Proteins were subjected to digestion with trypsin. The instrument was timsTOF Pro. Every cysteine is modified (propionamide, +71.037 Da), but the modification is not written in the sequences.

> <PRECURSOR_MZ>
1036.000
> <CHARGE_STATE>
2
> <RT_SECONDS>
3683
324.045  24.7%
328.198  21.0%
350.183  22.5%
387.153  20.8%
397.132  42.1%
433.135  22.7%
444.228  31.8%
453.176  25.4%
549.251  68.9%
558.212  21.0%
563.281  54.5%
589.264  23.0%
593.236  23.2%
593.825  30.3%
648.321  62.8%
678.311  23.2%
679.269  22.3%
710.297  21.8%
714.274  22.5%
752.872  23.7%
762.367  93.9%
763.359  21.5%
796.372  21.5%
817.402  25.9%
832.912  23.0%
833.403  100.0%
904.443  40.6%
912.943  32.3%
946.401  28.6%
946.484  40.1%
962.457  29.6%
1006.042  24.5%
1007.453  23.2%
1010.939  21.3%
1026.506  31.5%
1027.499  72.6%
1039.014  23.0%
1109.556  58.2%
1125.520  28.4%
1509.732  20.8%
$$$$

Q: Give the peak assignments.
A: y8 = 833.40, y7 = 762.37, precursor-NH3++ = 1027.50, y5 = 549.25, y6 = 648.32, y10 = 1109.56, b5 = 563.28, y9 = 946.48, y17++ = 912.94, b4-H2O = 444.23, b9 = 962.46, b10 = 1125.52, b6 = 678.31, y15-H2O++ = 796.37

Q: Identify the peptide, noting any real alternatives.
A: FVSQTN[Deamidated]GNLYIANVEASDK
Confidence: very likely, 95%

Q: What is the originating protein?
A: Contactin-1 (CNTN1, Q12860), residues 188 to 206.

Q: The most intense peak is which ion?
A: m/z 833.403 represents y8, namely the last 8 residues (ANVEASDK), charge 1+.